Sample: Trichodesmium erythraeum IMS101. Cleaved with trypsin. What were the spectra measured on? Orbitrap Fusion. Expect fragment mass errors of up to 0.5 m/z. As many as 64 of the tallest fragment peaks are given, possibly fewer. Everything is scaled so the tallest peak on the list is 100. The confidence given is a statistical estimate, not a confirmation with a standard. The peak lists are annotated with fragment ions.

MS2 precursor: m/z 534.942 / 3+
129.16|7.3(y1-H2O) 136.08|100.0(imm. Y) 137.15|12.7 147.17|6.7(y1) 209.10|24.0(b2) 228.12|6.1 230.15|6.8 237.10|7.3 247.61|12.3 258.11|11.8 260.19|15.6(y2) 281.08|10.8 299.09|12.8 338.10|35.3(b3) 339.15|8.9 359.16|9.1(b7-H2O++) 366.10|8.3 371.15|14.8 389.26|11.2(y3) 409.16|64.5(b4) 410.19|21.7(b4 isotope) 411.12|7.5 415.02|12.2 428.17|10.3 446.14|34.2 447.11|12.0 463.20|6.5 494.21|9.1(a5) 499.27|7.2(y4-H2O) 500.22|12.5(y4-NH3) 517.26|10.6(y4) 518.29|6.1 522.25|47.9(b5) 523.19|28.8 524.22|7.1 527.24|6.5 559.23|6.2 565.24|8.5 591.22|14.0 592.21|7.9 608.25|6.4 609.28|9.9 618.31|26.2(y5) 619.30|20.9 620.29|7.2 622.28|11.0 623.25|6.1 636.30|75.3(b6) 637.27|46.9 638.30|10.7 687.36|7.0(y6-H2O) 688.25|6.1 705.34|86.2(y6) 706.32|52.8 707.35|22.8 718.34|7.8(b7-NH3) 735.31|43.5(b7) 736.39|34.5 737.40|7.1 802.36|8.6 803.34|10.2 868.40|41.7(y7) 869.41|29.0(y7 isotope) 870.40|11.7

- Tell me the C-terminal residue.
  The residue is lysine (K).

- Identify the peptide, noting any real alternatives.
  - AHEAINVYSTQEIK: confident

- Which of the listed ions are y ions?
  y1, y2, y3, y4, y5, y6 and y7.